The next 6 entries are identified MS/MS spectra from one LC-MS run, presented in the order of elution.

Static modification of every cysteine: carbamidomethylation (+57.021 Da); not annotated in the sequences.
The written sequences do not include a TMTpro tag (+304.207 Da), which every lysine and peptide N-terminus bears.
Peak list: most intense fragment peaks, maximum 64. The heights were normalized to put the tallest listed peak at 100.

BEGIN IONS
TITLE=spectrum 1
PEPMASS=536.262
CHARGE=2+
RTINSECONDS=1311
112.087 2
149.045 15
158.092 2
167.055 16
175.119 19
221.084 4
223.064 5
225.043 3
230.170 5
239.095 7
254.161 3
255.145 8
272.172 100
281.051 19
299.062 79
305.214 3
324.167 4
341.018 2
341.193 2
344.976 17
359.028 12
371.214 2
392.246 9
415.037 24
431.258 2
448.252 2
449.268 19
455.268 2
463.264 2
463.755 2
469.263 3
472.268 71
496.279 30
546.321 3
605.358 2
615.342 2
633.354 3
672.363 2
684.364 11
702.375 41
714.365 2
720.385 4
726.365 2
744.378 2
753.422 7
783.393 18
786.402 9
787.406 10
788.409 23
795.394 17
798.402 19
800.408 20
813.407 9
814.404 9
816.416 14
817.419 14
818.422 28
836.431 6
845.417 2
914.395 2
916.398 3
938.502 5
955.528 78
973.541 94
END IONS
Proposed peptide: SGPSS(ph)PR
Certainty: very high, 99%
Elemental formula: C35[13C]7H72N11[15N]2O17P
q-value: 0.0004
From protein: Pleckstrin homology domain-containing family H member 2 (Plekhh2, Q8C115)
Order not shown by the fragments: none
Peak assignments: 112.087 -> imm. R-17; 158.092 -> y1-17; 175.119 -> y1; 254.161 -> y2-18; 255.145 -> y2-17; 272.172 -> y2; 305.214 -> intact tag; 341.193 -> y3-98; 392.246 -> b1; 431.258 -> b2-18; 449.268 -> b2; 546.321 -> b3; 605.358 -> a4; 615.342 -> b4-18; 633.354 -> b4; 702.375 -> b5-98

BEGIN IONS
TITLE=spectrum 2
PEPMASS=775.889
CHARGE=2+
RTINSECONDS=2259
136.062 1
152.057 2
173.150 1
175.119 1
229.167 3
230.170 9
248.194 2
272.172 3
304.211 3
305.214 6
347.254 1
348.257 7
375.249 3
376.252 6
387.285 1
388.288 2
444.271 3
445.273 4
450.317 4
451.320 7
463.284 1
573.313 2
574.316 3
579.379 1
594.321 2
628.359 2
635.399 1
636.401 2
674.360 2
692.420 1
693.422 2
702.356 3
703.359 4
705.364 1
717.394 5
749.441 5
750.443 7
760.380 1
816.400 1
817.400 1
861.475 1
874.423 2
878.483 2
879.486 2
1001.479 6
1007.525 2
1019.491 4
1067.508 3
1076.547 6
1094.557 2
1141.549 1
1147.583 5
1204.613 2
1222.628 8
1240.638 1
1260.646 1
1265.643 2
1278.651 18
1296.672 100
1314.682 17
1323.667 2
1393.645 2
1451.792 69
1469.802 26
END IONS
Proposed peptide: AS(ph)EEGGGQK
Certainty: high, 90%
Elemental formula: C49[13C]14H106N13[15N]4O25P
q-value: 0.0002
From protein: Golgi membrane protein 1 (Golm1, Q91XA2)
Order not shown by the fragments: S2-E3
Peak assignments: 305.214 -> intact tag; 348.257 -> a1; 376.252 -> b1; 445.273 -> b2-98; 451.320 -> y1; 574.316 -> b3-98; 579.379 -> y2; 636.401 -> y3; 693.422 -> y4; 703.359 -> b4-98; 750.443 -> y5; 760.380 -> b5-98; 817.400 -> b6-98; 861.475 -> y6-18; 874.423 -> b7-98; 879.486 -> y6

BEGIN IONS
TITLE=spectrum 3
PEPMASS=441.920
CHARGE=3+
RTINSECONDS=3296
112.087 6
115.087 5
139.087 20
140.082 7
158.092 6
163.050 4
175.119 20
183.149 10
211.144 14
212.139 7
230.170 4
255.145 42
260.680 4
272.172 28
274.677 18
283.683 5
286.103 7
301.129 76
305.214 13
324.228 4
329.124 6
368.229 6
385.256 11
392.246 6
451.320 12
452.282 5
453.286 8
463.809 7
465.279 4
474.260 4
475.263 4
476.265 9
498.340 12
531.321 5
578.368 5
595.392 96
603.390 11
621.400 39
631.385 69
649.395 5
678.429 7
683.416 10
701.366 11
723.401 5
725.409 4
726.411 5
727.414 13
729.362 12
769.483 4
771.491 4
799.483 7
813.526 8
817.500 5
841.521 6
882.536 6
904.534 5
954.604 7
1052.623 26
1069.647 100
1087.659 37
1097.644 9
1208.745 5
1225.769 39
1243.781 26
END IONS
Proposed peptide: SRT(ph)PLLPR
Certainty: very high, 99%
Elemental formula: C49[13C]7H100N15[15N]2O17P
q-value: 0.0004
From protein: Serine/arginine repetitive matrix protein 2 (Srrm2, Q8BTI8)
Order not shown by the fragments: none
Peak assignments: 112.087 -> imm. R-17; 158.092 -> y1-17; 175.119 -> y1; 255.145 -> y2-17; 272.172 -> y2; 274.677 -> b2^2; 305.214 -> intact tag; 324.228 -> internal PLL; 368.229 -> y3-17; 385.256 -> y3; 392.246 -> b1; 498.340 -> y4; 531.321 -> b2-17; 578.368 -> y5-17; 595.392 -> y5; 631.385 -> b3-98; 678.429 -> y6-98; 701.366 -> a3; 729.362 -> b3; 841.521 -> b5-98; 954.604 -> b6-98

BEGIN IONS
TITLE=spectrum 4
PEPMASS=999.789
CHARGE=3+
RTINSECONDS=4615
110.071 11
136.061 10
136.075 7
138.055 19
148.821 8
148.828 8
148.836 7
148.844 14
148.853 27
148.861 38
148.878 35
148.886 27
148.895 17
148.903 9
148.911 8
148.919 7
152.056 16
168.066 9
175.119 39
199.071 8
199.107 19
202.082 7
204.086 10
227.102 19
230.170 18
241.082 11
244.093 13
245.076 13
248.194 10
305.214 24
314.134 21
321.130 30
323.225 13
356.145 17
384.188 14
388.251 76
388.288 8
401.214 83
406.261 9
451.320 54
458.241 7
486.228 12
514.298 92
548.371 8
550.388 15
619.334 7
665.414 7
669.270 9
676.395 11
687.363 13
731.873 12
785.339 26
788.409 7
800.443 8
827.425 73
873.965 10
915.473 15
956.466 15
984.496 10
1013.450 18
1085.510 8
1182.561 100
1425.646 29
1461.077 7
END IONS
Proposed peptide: T(ph)PSDLDSTGNSLNEPEEPTDIPER
Certainty: high, 85%
Lower-ranked matches: TPS(ph)DLDSTGNSLNEPEEPTDIPER - very low, 15%
Too few site-determining ions to place the modification firmly.
Elemental formula: C115[13C]7H195N30[15N]2O53P
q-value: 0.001
From protein: Rho GTPase-activating protein 7 (Dlc1, Q9R0Z9)
Order not shown by the fragments: P2-D4, L5-D6, S7-L12, N13-E14, P18-D20, P22-E23
Peak assignments, assuming the first: 175.119 -> y1; 199.107 -> internal PT; 202.082 -> internal NS; 227.102 -> internal EP; 244.093 -> internal NE; 305.214 -> intact tag; 314.134 -> internal PTD; 356.145 -> internal EPE; 384.188 -> y3-17; 401.214 -> y3; 486.228 -> b1; 514.298 -> y4; 669.270 -> internal PEEPTD; 687.363 -> b4-98; 785.339 -> b4; 800.443 -> b5-98; 827.425 -> y7; 915.473 -> b6-98; 956.466 -> y8; 1013.450 -> b6; 1085.510 -> y9; 1182.561 -> y10; 1425.646 -> y12

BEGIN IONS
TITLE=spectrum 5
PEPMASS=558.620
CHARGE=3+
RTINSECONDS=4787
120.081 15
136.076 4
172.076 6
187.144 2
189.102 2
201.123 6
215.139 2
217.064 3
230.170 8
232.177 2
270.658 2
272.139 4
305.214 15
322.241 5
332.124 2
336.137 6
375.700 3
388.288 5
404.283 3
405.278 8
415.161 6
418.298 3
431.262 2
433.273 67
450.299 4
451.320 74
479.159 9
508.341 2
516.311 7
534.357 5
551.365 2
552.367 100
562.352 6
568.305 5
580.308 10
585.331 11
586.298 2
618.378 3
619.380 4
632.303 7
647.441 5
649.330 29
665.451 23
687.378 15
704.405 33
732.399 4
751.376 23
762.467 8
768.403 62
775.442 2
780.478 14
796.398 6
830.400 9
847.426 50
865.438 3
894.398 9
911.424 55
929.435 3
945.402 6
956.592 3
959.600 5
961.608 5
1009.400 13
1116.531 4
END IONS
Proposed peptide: QM(ox)S(ph)FDLTK
Certainty: very high, 99%
Elemental formula: C58[13C]14H119N12[15N]4O24PS
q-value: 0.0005
Order not shown by the fragments: S3-F4
Peak assignments: 120.081 -> imm. F; 187.144 -> internal LT-28; 215.139 -> internal LT; 305.214 -> intact tag; 405.278 -> a1; 433.273 -> b1; 451.320 -> y1; 516.311 -> b2-64; 534.357 -> y2-18; 552.367 -> y2; 580.308 -> b2; 647.441 -> y3-18; 649.330 -> b3-98; 665.451 -> y3; 762.467 -> y4-18; 780.478 -> y4; 796.398 -> b4-98; 911.424 -> b5-98; 945.402 -> b5-64; 1009.400 -> b5

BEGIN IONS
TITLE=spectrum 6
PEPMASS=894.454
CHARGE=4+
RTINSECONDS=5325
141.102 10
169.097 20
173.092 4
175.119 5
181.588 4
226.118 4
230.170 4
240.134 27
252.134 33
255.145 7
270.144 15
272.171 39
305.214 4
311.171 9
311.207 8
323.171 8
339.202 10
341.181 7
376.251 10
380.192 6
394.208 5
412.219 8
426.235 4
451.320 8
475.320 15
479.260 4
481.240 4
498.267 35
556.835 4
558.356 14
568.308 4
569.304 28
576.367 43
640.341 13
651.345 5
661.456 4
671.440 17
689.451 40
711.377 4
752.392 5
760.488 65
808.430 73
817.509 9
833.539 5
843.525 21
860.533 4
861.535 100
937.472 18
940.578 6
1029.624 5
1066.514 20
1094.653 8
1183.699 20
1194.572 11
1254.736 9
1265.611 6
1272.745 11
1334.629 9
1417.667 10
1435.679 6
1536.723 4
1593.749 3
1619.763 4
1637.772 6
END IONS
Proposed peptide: AVTIATPATAAPAAVSAATTTS(ph)AQEEPAAAPEPR
Certainty: high, 85%
Lower-ranked matches: AVTIATPATAAPAAVSAATTT(ph)SAQEEPAAAPEPR - very low, 5%
Too few site-determining ions to place the modification firmly.
Elemental formula: C144[13C]7H250N39[15N]2O56P
From protein: Serine/arginine repetitive matrix protein 1 (Srrm1, Q52KI8)
Order not shown by the fragments: P7-A8, T9-A11, P12-S22, P31-E32
Peak assignments, assuming the first: 141.102 -> internal PA-28; 169.097 -> internal PA; 173.092 -> internal AT; 175.119 -> y1; 240.134 -> internal AAP; 252.134 -> internal ATP-18; 255.145 -> y2-17; 270.144 -> internal ATP; 272.171 -> y2; 305.214 -> intact tag; 311.171 -> internal AAPA; 339.202 -> internal PAAV; 341.181 -> internal ATPA; 376.251 -> b1; 412.219 -> internal PATAA; 426.235 -> internal PAAVS; 475.320 -> b2; 481.240 -> y4-17; 498.267 -> y4; 558.356 -> b3-18; 569.304 -> y5; 576.367 -> b3; 640.341 -> y6; 661.456 -> a4; 671.440 -> b4-18; 689.451 -> b4; 711.377 -> y7; 760.488 -> b5; 808.430 -> y8; 833.539 -> a6; 843.525 -> b6-18; 861.535 -> b6; 937.472 -> y9; 940.578 -> b7-18; 1029.624 -> b8; 1066.514 -> y10; 1183.699 -> b10-18; 1194.572 -> y11; 1254.736 -> b11-18; 1265.611 -> y12; 1272.745 -> b11; 1334.629 -> y13-98; 1435.679 -> y14-98; 1536.723 -> y15-98; 1637.772 -> y16-98

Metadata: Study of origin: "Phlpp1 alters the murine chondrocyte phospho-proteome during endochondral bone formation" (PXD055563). The sample material stems from Mus musculus. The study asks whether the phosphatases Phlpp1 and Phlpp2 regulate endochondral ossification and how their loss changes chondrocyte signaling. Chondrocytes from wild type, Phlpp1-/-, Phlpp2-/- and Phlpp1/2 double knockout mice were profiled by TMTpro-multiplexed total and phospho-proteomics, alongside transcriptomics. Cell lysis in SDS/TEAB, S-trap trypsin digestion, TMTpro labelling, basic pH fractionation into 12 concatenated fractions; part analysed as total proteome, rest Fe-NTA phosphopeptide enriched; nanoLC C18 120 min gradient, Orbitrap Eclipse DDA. The sample: material: chondrocytes; extract: phosphopeptide enriched (Fe-NTA); fraction: 10. Digestion protease: trypsin.